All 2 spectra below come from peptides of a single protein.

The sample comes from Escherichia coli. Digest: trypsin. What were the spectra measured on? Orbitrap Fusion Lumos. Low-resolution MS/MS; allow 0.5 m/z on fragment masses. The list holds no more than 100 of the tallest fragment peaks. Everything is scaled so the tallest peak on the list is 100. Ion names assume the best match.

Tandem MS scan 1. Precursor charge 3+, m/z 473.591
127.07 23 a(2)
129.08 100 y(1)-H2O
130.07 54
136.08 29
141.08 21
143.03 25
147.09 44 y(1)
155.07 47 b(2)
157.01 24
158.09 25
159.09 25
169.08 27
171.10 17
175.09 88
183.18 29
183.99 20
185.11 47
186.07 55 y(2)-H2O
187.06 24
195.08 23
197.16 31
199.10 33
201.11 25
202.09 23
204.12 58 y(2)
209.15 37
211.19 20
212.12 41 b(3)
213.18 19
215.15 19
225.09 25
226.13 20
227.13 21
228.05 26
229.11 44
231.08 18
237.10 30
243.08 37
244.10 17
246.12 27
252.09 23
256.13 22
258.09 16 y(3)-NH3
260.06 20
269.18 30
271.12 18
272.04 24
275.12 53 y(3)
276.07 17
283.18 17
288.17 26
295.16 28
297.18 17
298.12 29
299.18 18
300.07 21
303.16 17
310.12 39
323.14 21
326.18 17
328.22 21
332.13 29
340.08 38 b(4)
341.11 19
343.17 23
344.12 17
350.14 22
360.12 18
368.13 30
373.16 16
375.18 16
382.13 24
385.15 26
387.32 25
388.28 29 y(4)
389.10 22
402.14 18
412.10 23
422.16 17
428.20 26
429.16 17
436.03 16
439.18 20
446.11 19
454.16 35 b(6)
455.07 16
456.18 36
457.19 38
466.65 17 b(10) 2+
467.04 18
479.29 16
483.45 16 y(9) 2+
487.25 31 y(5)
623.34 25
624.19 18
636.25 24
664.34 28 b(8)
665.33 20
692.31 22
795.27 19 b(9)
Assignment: PGGQGGPLMHVIAGK
Assignment confidence: very strong, 99%

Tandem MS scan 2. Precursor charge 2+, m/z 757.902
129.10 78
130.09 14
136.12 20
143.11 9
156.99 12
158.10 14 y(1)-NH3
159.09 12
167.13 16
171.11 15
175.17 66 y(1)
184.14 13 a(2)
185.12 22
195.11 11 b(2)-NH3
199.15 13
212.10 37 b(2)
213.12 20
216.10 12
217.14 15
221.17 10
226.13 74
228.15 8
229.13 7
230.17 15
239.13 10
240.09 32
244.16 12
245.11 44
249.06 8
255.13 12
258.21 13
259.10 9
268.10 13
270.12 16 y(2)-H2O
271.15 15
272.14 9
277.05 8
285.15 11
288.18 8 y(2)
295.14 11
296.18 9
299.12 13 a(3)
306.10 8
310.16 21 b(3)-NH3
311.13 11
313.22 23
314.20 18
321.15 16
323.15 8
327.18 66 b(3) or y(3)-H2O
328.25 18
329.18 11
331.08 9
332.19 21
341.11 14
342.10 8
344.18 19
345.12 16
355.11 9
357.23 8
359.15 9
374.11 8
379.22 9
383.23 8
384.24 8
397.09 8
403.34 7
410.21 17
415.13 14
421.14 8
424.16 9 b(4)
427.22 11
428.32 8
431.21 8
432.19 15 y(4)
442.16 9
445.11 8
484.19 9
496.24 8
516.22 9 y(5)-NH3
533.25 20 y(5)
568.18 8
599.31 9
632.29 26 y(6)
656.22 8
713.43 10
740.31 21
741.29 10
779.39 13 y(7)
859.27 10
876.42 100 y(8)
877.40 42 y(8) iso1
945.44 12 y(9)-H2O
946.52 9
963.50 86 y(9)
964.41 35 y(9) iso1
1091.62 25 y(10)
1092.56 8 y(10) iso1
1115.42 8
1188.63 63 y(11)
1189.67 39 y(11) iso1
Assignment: PNDPKSPFVTSGIR
Assignment confidence: very strong, 99%

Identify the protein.
Serine hydroxymethyltransferase (glyA, Q8XA55).

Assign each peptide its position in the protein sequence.
PGGQGGPLMHVIAGK (258-272), PNDPKSPFVTSGIR (350-363).

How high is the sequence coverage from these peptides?
Coverage by residue: 29 of 417 (7%).